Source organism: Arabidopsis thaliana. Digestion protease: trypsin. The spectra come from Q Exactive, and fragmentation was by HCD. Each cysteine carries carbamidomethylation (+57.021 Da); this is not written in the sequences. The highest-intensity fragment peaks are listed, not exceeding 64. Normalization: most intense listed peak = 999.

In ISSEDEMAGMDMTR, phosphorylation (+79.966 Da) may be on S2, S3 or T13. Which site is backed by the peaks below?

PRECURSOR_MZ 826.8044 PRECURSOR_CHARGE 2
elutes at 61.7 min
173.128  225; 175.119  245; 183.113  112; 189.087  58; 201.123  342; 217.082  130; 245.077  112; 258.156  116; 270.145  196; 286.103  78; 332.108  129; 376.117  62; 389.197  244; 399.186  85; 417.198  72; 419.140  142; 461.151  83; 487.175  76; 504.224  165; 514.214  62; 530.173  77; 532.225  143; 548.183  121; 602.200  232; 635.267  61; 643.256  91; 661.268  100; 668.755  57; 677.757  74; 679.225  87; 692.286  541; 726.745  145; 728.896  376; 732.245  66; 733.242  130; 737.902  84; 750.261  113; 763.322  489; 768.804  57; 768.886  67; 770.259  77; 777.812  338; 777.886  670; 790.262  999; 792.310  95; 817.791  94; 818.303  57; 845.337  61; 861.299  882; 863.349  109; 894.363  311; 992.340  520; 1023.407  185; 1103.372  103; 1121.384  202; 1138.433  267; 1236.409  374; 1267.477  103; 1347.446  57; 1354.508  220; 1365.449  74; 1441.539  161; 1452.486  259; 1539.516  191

Placement on T13 fits y6 at 790.262, y7 at 861.299 and y8 at 992.340; placement on S3 does not. Judged by y6 at 790.262, y7 at 861.299 and y8 at 992.340, the fit is to T13 and not to S2. The site turns out to be T13: ISSEDEMAGMDMT(+79.97)R.

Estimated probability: 99%
Ions assigned:
  790.262 y6
  861.299 y7
  692.286 y6-H3PO4
  992.340 y8
  763.322 y7-H3PO4
  1236.409 y10
  201.123 b2
  777.812 p-H3PO4++
  894.363 y8-H3PO4
  1138.433 y10-H3PO4
  1452.486 y12
  175.119 y1
  389.197 y3-H3PO4
  602.200 y4
  173.128 a2
  1354.508 y12-H3PO4
  1121.384 y9
  270.145 b3-H2O
  1539.516 y13
  1023.407 y9-H3PO4
  504.224 y4-H3PO4
  1441.539 y13-H3PO4
  726.745 y12++
  532.225 b5
  419.140 internal SSED
  217.082 internal SE
  733.242 y5
  332.108 internal SED
  258.156 y2-H3PO4
  245.077 internal ED
  183.113 b2-H2O
  863.349 b8
  1267.477 y11-H3PO4
  1103.372 y9-H2O
  661.268 b6
  792.310 b7
  817.791 p-H2O++
  643.256 b6-H2O
  399.186 b4-H2O
  461.151 internal SEDE
  770.259 y13++
  487.175 y3
  677.757 y12-H3PO4++
  1365.449 y11
  417.198 b4
  376.117 internal DEM
  514.214 b5-H2O
  635.267 y5-H3PO4
  845.337 b8-H2O
  189.087 internal SE-CO
  1347.446 y11-H2O